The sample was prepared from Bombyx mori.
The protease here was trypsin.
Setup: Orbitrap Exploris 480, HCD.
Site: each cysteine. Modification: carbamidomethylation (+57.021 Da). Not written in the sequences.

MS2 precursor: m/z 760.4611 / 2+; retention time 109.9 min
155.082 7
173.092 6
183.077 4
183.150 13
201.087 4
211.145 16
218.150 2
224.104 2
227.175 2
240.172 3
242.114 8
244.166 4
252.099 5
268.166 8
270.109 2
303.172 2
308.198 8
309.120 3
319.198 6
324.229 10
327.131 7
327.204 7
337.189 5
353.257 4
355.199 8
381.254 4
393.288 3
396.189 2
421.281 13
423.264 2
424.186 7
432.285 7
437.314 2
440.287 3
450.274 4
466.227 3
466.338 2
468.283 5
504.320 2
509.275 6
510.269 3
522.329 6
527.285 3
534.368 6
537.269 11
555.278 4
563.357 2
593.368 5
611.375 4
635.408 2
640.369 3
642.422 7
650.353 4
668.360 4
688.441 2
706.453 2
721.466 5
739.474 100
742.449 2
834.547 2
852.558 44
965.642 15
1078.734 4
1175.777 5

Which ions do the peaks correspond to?
218.15: y2, 319.20: y3, 432.29: y4, 642.42: y6, 739.47: y7, 852.56: y8, 965.64: y9, 1078.73: y10, 1175.78: y11, 201.09: b2, 555.28: b6, 668.36: b7, 721.47: y7-18, 834.55: y8-18, 183.08: b2-18, 270.11: b3-18, 327.13: b4-18, 424.19: b5-18, 537.27: b6-18, 650.35: b7-18, 173.09: a2, 527.29: a6, 640.37: a7, 155.08: int GP, 183.15: int PL-28, 211.15: int PL, 224.10: int SGP-18, 227.18: int LI, 242.11: int SGP, 268.17: int GPL, 308.20: int LPP, 324.23: int PLI, 355.20: int SGPL, 421.28: int ILPP, 437.31: int PLIL, 522.33: int PPIIT, 534.37: int PLILP, 593.37: int PPIITA

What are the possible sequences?
- EASGPLILPPIITAK - confident, 99%

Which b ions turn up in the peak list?
b2, b6 and b7.